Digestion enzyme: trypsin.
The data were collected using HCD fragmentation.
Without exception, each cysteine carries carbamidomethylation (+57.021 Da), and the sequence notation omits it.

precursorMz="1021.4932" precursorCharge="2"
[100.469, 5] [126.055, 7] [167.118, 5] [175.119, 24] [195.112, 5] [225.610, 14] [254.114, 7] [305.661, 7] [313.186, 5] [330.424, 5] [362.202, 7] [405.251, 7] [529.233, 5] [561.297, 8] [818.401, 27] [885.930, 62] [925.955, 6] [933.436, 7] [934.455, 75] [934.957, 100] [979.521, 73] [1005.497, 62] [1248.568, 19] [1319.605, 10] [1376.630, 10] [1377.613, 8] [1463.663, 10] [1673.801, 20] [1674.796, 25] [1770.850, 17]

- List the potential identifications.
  {"SSPPPLSGASEVDAGELGSER": 0.90}

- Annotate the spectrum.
  167.118 int PP-CO
175.119 y1
195.112 int PP
254.114 b3-H2O
405.251 int PPPL
561.297 y5
818.401 y8
885.930 y18(2+)
933.436 y9
934.455 y19(2+)
934.957 y19(2+) M+1
1248.568 y12
1319.605 y13
1376.630 y14
1463.663 y15
1673.801 y17
1674.796 y17 M+1
1770.850 y18

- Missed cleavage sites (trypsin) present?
  The peptide contains none.

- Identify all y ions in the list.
  y1, y5, y8, y9, y12, y13, y14, y15, y17, y18 and y19.

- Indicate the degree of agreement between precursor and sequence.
  Error +5.8 ppm vs. calculated m/z 1021.4873.

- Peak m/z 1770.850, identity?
  The ion y18 gives the peak at m/z 1770.850; it corresponds to the last 18 residues (PPLSGASEVDAGELGSER), charge 1+.